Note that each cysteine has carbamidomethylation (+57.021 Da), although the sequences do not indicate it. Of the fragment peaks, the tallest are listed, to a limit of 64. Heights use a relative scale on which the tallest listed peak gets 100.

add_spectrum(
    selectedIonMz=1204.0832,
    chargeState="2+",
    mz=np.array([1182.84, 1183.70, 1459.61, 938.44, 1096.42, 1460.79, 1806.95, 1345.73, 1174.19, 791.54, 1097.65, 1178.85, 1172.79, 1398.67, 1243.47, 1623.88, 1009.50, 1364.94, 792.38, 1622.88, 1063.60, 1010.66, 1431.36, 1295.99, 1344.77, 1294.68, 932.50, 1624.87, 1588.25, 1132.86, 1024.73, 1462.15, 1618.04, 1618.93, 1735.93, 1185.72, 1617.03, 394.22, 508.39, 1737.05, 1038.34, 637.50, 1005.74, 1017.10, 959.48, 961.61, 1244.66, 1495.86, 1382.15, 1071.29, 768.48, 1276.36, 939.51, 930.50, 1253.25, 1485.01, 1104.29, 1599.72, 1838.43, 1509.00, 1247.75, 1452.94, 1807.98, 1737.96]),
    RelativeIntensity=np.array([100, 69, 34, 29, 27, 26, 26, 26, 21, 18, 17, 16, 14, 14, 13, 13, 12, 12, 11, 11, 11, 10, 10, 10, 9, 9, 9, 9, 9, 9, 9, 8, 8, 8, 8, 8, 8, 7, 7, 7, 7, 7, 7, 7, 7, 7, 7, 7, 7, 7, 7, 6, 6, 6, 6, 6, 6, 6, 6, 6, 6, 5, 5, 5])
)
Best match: [Carbamyl]-SIDNKALYDTFSAFGNILSCK (0.60) / SIDNK[Carbamyl]ALYDTFSAFGNILSCK (0.25)
The doubt is over which residue is modified.
Neutral mass: 2406.152 Da
Marked peaks (best match): 394.22 (y3), 768.48 (b7-NH3), 791.54 (y7), 792.38 (y7 M+1), 930.50 (b8-H2O), 938.44 (y8), 939.51 (y8 M+1), 1009.50 (y9), 1010.66 (y9 M+1), 1063.60 (b9), 1096.42 (y10), 1243.47 (y11), 1244.66 (y11 M+1), 1294.68 (b11-NH3), 1344.77 (y12), 1398.67 (b12), 1459.61 (y13), 1460.79 (y13 M+1), 1599.72 (b14-NH3), 1622.88 (y14), 1623.88 (y14 M+1), 1735.93 (y15), 1737.05 (y15 M+1), 1806.95 (y16), 1807.98 (y16 M+1)

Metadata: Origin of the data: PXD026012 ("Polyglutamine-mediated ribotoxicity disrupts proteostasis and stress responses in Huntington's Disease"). The study covers Homo sapiens and Mus musculus. Conditions of this sample: method: CID, ion trap MS/MS peak list (MaxQuant). Peptides were generated by digestion with trypsin. Fragments were measured at unit resolution, so match them within 0.5 m/z.